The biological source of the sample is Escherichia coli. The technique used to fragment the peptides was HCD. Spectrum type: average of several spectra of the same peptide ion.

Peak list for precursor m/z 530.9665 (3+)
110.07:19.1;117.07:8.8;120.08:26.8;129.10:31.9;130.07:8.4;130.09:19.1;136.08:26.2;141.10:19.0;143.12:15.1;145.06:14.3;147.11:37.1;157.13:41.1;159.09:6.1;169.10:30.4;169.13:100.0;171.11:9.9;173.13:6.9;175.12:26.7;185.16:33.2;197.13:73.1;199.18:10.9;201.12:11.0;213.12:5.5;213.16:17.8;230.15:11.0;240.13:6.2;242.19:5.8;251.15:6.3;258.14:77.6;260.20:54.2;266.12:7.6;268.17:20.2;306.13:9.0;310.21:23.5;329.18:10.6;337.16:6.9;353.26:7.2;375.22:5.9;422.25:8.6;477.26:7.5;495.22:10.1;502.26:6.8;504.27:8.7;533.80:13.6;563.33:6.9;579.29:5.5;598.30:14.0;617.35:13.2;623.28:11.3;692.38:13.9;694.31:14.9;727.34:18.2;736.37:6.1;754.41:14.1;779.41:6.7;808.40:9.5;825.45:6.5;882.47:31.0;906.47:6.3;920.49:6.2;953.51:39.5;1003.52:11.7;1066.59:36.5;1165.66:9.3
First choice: SGIAPVLAGAHLEDLK
How sure: confident
Molecular formula: C71H119N19O22
Calculated monoisotopic mass: 1589.8777 Da
Protein's organism: Escherichia coli
Order taken from the database: S1-G2
Interpreted peaks:
y1 +K	147.11
y2 +L	260.20
y3 +D	375.22
y4 +E	504.27
y5 +L	617.35
y6 +H	754.41
y7 +A	825.45
y8 +G	882.47
y9 +A	953.51
y9++	477.26
y10 +L	1066.59
y10++	533.80
y11 +V	1165.66
b2 +SG	145.06
b3 +I	258.14
b4 +A	329.18
y1-H2O	129.10
y1-NH3	130.09
y2-H2O	242.19
b3-H2O	240.13
a2	117.07
a3	230.15
int. GAH	266.12
int. APV	268.17
int. PVL	310.21
int. AGAH	337.16
int. HLED	495.22
imm(H)	110.07